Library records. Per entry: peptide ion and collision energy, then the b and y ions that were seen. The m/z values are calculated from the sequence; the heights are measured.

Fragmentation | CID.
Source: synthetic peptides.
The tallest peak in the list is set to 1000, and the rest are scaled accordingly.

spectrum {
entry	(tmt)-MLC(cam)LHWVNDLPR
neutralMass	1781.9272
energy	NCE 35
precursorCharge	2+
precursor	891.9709
#,Product m/z,relative abundance,assignment
1,272.172,88,y2
2,361.211,206,b1
3,385.256,735,y3
4,474.295,206,b2
5,500.283,59,y4
6,518.770,59,y8++
7,535.777,118,b6++
8,575.312,59,y9++
9,585.312,147,b7++
10,614.326,177,y5
11,634.325,441,b3
12,642.333,147,b8++
13,655.327,88,y10++
14,699.847,412,b9++
15,711.869,206,y11++
16,713.394,323,y6
17,747.409,500,b4
18,756.389,265,b10++
19,804.915,118,b11++
20,884.468,177,b5
21,899.473,441,y7
22,1036.532,618,y8
23,1070.548,235,b6
24,1149.616,323,y9
25,1169.616,265,b7
26,1283.659,88,b8
27,1309.647,441,y10
28,1398.686,1000,b9
29,1422.731,353,y11
30,1511.770,235,b10
31,1608.823,59,b11
}

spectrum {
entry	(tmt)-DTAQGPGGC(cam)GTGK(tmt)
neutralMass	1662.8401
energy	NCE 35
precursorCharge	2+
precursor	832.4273
#,Product m/z,relative abundance,assignment
1,345.197,610,b1
2,376.276,110,y1
3,433.297,150,y2
4,446.245,190,b2
5,481.750,10,y8++
6,510.261,40,y9++
7,517.282,200,b3
8,534.345,300,y3
9,574.290,80,y10++
10,591.366,210,y4
11,609.809,60,y11++
12,645.341,650,b4
13,660.332,160,y12++
14,702.362,490,b5
15,751.397,400,y5
16,799.415,760,b6
17,808.418,240,y6
18,856.436,90,b7
19,865.440,60,y7
20,913.458,130,b8
21,962.493,680,y8
22,1019.514,920,y9
23,1073.488,90,b9
24,1130.510,260,b10
25,1147.573,120,y10
26,1218.610,200,y11
27,1231.557,150,b11
28,1288.579,20,b12
29,1319.657,1000,y12
}

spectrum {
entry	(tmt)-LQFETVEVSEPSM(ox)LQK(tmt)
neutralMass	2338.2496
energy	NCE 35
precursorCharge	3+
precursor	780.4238
#,Product m/z,relative abundance,assignment
1,343.254,95,b1
2,376.276,571,y1
3,426.247,24,y5++
4,471.313,48,b2
5,474.773,810,y6++
6,504.334,262,y2
7,539.294,476,y7++
8,582.810,143,y8++
9,617.418,167,y3
10,618.381,143,b3
11,632.344,143,y9++
12,696.866,167,y10++
13,746.400,167,y11++
14,747.424,214,b4
15,764.454,143,y4
16,796.924,48,y12++
17,848.472,119,b5
18,851.486,48,y5
19,934.979,48,y14++
20,947.540,238,b6
21,948.539,1000,y6
22,999.009,71,y15++
23,1076.583,190,b7
24,1077.581,167,y7
25,1164.613,95,y8
26,1175.651,167,b8
27,1262.683,71,b9
28,1263.682,48,y9
29,1391.726,333,b10
30,1392.724,214,y10
}

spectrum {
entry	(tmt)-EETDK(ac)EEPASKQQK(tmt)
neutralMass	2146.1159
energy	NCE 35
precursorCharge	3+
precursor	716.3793
#,Product m/z,relative abundance,assignment
1,316.700,60,y3++
2,359.213,50,b1
3,376.276,480,y1
4,380.748,80,y4++
5,424.264,230,y5++
6,437.721,100,b5++
7,488.255,210,b2
8,502.243,120,b6++
9,504.334,420,y2
10,508.309,1000,y7++
11,566.764,100,b7++
12,572.830,260,y8++
13,589.303,120,b3
14,615.290,390,b8++
15,632.393,910,y3
16,637.351,220,y9++
17,650.809,130,b9++
18,694.325,710,b10++
19,704.330,640,b4
20,722.404,80,y10++
21,758.372,30,b11++
22,760.488,190,y4
23,779.917,30,y11++
24,822.402,190,b12++
25,830.441,190,y12++
26,847.520,320,y5
27,874.436,280,b5
28,886.431,130,b13++
29,894.962,130,y13++
30,918.557,120,y6
31,1003.478,480,b6
32,1015.610,390,y7
33,1132.521,980,b7
34,1144.652,40,y8
35,1229.573,30,b8
36,1273.695,20,y9
37,1300.611,140,b9
38,1387.643,60,b10
39,1515.738,50,b11
}

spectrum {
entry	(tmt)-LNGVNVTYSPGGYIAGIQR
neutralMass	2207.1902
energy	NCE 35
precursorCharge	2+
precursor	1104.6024
#,Product m/z,relative abundance,assignment
1,343.254,70,b1
2,457.297,170,b2
3,467.759,20,y9++
4,473.283,50,y4
5,514.319,210,b3
6,544.320,140,y5
7,613.387,350,b4
8,641.333,10,y12++
9,657.404,80,y6
10,727.430,480,b5
11,798.412,100,y15++
12,820.468,60,y7
13,826.498,540,b6
14,877.489,100,y8
15,927.546,290,b7
16,933.479,30,y18++
17,934.510,100,y9
18,1031.563,1000,y10
19,1118.595,560,y11
20,1177.641,450,b9
21,1274.694,30,b10
22,1281.659,490,y12
23,1331.716,30,b11
24,1382.706,630,y13
25,1388.737,80,b12
26,1481.775,210,y14
27,1551.800,60,b13
28,1595.818,310,y15
29,1664.885,120,b14
30,1694.886,60,y16
31,1735.922,70,b15
32,1751.907,170,y17
33,1865.950,260,y18
34,1906.027,10,b17
}

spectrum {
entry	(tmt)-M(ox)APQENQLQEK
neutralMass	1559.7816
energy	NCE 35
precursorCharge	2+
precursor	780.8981
#,Product m/z,relative abundance,assignment
1,276.155,107,y2
2,377.206,240,b1
3,404.214,160,y3
4,448.243,307,b2
5,517.298,133,y4
6,545.295,40,b3
7,557.280,27,y9++
8,592.799,80,y10++
9,645.357,40,y5
10,673.354,267,b4
11,759.400,1000,y6
12,802.397,547,b5
13,888.442,133,y7
14,916.440,173,b6
15,1044.498,387,b7
16,1113.553,507,y9
17,1157.582,547,b8
18,1184.591,253,y10
19,1285.641,453,b9
20,1414.683,187,b10
}

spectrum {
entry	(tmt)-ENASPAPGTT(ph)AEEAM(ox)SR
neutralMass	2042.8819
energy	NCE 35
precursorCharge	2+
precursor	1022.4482
#,Product m/z,relative abundance,assignment
1,359.213,30,b1
2,473.256,30,b2
3,480.223,30,y4
4,544.293,80,b3
5,609.266,50,y5
6,631.325,170,b4
7,728.378,40,b5
8,738.309,30,y6
9,799.415,290,b6
10,809.346,180,y7
11,953.489,50,b8
12,990.360,1000,y8
13,1054.537,10,b9
14,1091.407,10,y9
15,1148.429,40,y10
16,1245.482,180,y11
17,1306.588,10,b11
18,1316.519,40,y12
19,1413.572,70,y13
20,1435.630,20,b12
21,1500.604,10,y14
22,1564.673,20,b13
23,1685.684,20,y16
}

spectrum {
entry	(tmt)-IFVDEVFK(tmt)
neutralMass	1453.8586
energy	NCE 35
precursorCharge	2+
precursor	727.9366
#,Product m/z,relative abundance,assignment
1,343.254,570,b1
2,376.276,320,y1
3,483.279,20,y6++
4,490.323,410,b2
5,523.344,510,y2
6,556.813,20,y7++
7,589.391,350,b3
8,622.413,360,y3
9,704.418,1000,b4
10,751.455,880,y4
11,833.461,270,b5
12,866.482,370,y5
13,932.529,210,b6
14,965.551,220,y6
15,1079.597,80,b7
16,1112.619,340,y7
}

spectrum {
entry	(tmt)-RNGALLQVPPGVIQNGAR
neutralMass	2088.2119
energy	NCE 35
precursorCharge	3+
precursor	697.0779
#,Product m/z,relative abundance,assignment
1,273.143,10,y5++
2,314.690,20,b4++
3,329.685,20,y6++
4,371.232,40,b5++
5,386.271,20,b1
6,417.220,30,y4
7,427.774,100,b6++
8,456.257,220,y9++
9,491.803,840,b7++
10,500.314,30,b2
11,504.783,1000,y10++
12,541.338,690,b8++
13,545.279,60,y5
14,554.317,40,y11++
15,557.336,50,b3
16,589.864,250,b9++
17,618.346,70,y12++
18,628.373,130,b4
19,638.390,80,b10++
20,658.363,180,y6
21,666.901,130,b11++
22,674.888,640,y13++
23,716.435,60,b12++
24,731.430,30,y14++
25,741.457,60,b5
26,757.432,120,y7
27,772.977,50,b13++
28,795.460,20,y16++
29,814.453,160,y8
30,837.007,40,b14++
31,852.481,40,y17++
32,854.541,110,b6
33,894.028,40,b15++
34,911.506,340,y9
35,922.539,30,b16++
36,958.057,110,b17++
37,982.600,170,b7
38,1008.559,890,y10
39,1081.668,470,b8
40,1107.627,40,y11
41,1235.686,50,y12
}